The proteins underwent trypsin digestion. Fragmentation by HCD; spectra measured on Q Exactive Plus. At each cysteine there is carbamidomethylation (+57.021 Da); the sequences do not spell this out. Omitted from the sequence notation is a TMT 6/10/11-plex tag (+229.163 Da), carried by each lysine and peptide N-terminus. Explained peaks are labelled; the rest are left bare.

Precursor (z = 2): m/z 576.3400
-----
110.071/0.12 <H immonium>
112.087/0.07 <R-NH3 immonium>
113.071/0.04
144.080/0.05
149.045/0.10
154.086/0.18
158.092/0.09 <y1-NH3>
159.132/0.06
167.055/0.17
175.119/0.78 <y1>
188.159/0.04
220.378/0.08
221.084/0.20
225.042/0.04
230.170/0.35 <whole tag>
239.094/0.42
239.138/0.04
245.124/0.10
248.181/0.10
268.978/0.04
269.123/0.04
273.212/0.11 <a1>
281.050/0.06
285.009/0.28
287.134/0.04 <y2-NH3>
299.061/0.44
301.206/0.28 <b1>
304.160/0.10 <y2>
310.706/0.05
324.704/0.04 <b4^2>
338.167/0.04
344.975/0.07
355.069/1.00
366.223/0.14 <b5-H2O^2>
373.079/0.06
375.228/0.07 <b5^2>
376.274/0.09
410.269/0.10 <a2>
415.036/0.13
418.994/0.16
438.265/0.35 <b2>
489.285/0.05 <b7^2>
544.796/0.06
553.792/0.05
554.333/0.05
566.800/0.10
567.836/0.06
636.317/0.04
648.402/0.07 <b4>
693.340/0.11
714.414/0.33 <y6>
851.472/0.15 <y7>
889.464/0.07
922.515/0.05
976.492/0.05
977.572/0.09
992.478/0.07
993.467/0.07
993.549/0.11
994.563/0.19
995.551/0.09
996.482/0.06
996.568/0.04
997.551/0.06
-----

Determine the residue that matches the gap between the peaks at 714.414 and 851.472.
Gap: 137.058 | Match: histidine (H) | Residue mass: 137.059

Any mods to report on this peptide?
No, none to report.

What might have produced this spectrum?
AHPLTVER (confidence 99%)

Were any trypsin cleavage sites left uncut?
Zero.

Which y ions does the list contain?
y1, y2, y6 and y7.

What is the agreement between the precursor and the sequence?
m/z (calc) = 576.3403; error = -0.6 ppm.

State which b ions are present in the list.
b1, b2, b4, b5 and b7.